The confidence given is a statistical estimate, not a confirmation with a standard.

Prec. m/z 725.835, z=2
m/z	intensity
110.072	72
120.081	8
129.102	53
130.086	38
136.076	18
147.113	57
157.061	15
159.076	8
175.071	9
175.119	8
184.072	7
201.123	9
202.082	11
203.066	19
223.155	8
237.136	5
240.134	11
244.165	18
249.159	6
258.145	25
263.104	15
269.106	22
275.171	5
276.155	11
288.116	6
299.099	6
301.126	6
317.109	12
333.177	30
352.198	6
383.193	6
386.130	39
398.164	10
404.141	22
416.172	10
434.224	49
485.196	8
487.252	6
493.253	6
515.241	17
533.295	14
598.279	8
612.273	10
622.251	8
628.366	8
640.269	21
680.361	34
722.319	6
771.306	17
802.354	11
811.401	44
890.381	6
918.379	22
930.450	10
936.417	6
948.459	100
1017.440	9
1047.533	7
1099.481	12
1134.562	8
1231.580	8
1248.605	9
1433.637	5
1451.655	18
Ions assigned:
mz,ion
110.072,immonium H
120.081,immonium F
129.102,y1-H2O
130.086,y1-NH3
147.113,y1
159.076,TG internal
175.071,a2
184.072,NS-H2O internal
201.123,VT internal
202.082,NS internal
203.066,b2
237.136,VH internal
258.145,y2-H2O
269.106,HM internal
276.155,y2
288.116,TGE internal
299.099,b3-H2O
317.109,b3
333.177,y3
386.130,b4-H2O
404.141,b4
416.172,HMF internal
434.224,y4
485.196,b5-H2O
515.241,VHMF internal
533.295,y5
612.273,a6
640.269,b6
680.361,y6
771.306,b7
811.401,y7
890.381,a8
918.379,b8
930.450,y8-H2O
948.459,y8
1017.440,b9
1047.533,y9
1134.562,y10
1231.580,y11-NH3
1248.605,y11
Rank 1: SDNSVHMFVTGEK 0.99
Chemical formula: C61H95N17O22S
Bond coverage: 11 of 12

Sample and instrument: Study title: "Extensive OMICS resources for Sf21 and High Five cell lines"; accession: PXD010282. The study covers Spodoptera frugiperda and Trichoplusia ni. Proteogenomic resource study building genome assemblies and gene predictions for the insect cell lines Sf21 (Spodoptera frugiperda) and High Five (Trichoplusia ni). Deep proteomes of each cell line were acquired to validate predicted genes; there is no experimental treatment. Sample details: strain: Sf21; material: cells; extract: tryptic peptides, high pH reversed-phase prefractionated; method: MaxQuant Andromeda peak list, HCD FTMS. The sample was digested using trypsin. Multiply charged fragments may be listed at their singly charged m/z, since the data were charge-deconvoluted.